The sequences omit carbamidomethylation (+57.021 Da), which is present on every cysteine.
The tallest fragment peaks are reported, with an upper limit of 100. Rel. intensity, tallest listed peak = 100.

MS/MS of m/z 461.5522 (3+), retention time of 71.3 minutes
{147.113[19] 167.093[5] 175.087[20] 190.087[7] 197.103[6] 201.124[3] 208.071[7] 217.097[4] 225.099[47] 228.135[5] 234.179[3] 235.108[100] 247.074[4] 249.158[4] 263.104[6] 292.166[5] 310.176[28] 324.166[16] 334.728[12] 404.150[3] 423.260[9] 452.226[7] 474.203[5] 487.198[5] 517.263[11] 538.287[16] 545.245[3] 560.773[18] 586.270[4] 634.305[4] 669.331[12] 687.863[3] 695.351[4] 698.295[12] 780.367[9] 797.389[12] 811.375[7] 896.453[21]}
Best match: DFSHVQMDIYK - confident
Modifications: none; Chemical formula: C62H91N15O19S; Calculated mass: 1381.6336 Da; Share of listed intensity explained: 79%; Bond coverage: 10 of 10; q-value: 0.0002; Protein: Large ribosomal subunit protein uL6 (RvY_00639-1, A0A1D1UNA8); Position in protein: 37-47; Species: Ramazzottius varieornatus; Precursor neutral mass: 1381.635 Da; Order not fixed by the main ion series: none
Peak annotations: 147.11 y1+ +K, 310.18 y2+ +Y, 423.26 y3+ +I, 538.29 y4+ +D, 669.33 y5+ +M, 797.39 y6+ +Q, 896.45 y7+ +V, 517.26 y8++ +H, 560.77 y9++ +S, 634.31 y10++ +F, 263.10 b2+ +DF, 487.20 b4+ +SH, 586.27 b5+ +V, 292.17 y2-H2O+, 780.37 y6-NH3+, 235.11 a2+, 197.10 internal-SH-CO, 225.10 internal-SH, 228.14 internal-VQ, 247.07 internal-MD, 324.17 internal-SHV, 452.23 internal-SHVQ, 474.20 internal-VQMD

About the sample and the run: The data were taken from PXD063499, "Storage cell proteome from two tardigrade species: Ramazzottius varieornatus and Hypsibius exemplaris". Organisms in this study: Ramazzottius varieornatus and Hypsibius exemplaris. Two tardigrade species with different desiccation tolerance were compared by proteomics of their isolated storage cells, aiming to identify protein differences that could explain the tolerance disparity. Storage cells were isolated from starved adult animals of each species. Recorded for this sample: material: storage cells; treatment: starved 48 h. The digestion used trypsin. Instrument: Orbitrap Exploris 480; fragmentation: HCD.